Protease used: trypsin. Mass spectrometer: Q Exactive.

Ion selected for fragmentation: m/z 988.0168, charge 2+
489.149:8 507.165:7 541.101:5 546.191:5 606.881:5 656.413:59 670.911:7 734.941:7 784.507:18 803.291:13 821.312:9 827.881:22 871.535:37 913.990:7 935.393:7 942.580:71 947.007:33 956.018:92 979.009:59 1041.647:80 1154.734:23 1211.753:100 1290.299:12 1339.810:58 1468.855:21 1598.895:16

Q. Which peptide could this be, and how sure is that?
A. ETM(ox)EEQGLVASKPVAITR
P(correct): 99%

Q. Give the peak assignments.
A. [(1211.753, "y12"), (956.018, "precursor-CH4SO 2+"), (1041.647, "y10"), (942.580, "y9"), (979.009, "precursor-H2O 2+"), (656.413, "y6"), (1339.810, "y13"), (871.535, "y8"), (1154.734, "y11"), (1468.855, "y14"), (784.507, "y7"), (803.291, "b7-H2O"), (821.312, "b7")]

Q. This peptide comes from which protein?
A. Uncharacterized protein At4g13200, chloroplastic (At4g13200, Q8LDV3), residues 133 to 150; the same sequence is also encoded elsewhere (other genes: 4).

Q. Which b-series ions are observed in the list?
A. b7.

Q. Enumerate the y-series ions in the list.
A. y6, y7, y8, y9, y10, y11, y12, y13 and y14.

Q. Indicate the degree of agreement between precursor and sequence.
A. The computed m/z is 988.0119; the error is therefore +5.0 ppm.